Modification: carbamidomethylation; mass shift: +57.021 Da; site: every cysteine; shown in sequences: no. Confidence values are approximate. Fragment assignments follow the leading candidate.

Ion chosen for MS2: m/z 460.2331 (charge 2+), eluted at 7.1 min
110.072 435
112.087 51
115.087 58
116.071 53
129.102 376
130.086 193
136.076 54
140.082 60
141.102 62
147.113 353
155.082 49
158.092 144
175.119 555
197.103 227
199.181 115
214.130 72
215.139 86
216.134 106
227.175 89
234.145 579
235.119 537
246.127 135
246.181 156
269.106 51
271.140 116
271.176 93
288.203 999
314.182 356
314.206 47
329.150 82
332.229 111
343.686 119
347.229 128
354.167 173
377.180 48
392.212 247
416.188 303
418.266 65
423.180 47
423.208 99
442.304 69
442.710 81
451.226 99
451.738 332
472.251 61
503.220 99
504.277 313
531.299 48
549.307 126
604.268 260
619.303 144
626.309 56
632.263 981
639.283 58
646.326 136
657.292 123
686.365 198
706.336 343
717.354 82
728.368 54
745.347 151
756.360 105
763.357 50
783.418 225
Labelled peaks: R-NH3 immonium = 112.087; y1-NH3 = 158.092; y1 = 175.119; b2-NH3 = 197.103; b2 = 214.130; y2-NH3 = 271.176; y2 = 288.203; b4 = 416.188; y7-NH3²⁺ = 423.208; prec-H2O²⁺ = 451.226; b5 = 503.220; y4 = 504.277; a6 = 604.268; y5 = 619.303; b6 = 632.263; y6 = 706.336; a7 = 717.354; b7 = 745.347
Plausible peptides:
1) GRSDSEIR | almost certain, 99%
Modifications: none
Calculated mass: 918.4519 Da
Precursor mass error: -0.3 ppm
Cleavages seen: 6 of 7
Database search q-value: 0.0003
Protein: Glutamate dehydrogenase (gdhA, C6EVR5)

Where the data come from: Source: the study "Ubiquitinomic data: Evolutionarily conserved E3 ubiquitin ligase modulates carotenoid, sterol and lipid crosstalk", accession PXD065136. Species: Phaffia rhodozyma. Proteins were extracted from 12 h cultures in urea buffer, alkylated with iodoacetamide, digested with trypsin and desalted on C18. K-ε-GG peptides were enriched by antibody. Analysis used nanoLC C18 on a Q Exactive HF-X in positive mode, DDA top20 with HCD. Sample conditions: strain: CBS 6938; material: cells; time: 12 h culture; extract: K-ε-GG ubiquitin remnant peptide enrichment. Proteolysis: trypsin. Run on Q Exactive HF-X, fragmented with HCD.